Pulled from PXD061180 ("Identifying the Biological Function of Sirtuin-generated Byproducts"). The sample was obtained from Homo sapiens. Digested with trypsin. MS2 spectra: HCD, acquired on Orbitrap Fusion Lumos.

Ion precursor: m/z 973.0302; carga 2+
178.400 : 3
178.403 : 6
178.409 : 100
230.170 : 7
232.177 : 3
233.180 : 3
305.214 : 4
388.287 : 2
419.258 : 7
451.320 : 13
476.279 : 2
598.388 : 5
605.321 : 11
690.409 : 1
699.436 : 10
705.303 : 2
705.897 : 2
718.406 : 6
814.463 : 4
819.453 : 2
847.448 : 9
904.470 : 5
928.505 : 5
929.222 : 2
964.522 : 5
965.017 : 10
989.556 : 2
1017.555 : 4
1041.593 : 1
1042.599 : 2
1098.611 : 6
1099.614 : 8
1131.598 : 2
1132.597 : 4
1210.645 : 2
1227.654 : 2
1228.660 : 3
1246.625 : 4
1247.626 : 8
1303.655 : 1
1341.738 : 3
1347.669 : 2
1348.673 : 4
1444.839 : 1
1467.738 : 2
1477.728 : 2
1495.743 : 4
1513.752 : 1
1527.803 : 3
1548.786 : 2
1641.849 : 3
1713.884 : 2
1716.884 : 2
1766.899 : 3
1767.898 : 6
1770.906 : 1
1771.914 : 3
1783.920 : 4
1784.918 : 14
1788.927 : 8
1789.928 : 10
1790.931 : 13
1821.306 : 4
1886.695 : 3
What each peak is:
- 451.320: y1+ +K(tmtpro)
- 598.388: y2+ +F
- 699.436: y3+ +T
- 814.463: y4+ +D
- 928.505: y5+ +N
- 1041.593: y6+ +L
- 1098.611: y7+ +G
- 1227.654: y8+ +E
- 419.258: b1+ +(tmtpro)-N
- 476.279: b2+ +G
- 605.321: b3+ +E
- 718.406: b4+ +I
- 847.448: b5+ +E
- 904.470: b6+ +G
- 1017.555: b7+ +L
- 1131.598: b8+ +N
- 1246.625: b9+ +D
- 1347.669: b10+ +T
- 690.409: a4+
- 819.453: a5+
- 989.556: a7+
- 964.522: p-NH3++
- 305.214: cleaved tag
- 965.017: p-NH3++ isotope
- 1099.614: y7+ isotope
- 1228.660: y8+ isotope
Sequence: (tmtpro)-NGEIEGLNDTFK(tmtpro), very strong, 99%
Modified residues: a TMTpro tag on the N-terminus and a TMTpro tag on K12; Molecular formula: C73[13C]14H139N17[15N]4O28; Calculated monoisotopic mass: 1944.0450 Da; Bonds covered: 11 of 11; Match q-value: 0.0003; Species: Homo sapiens; Measured neutral mass: 1944.046 Da; Stretches of unproven order: none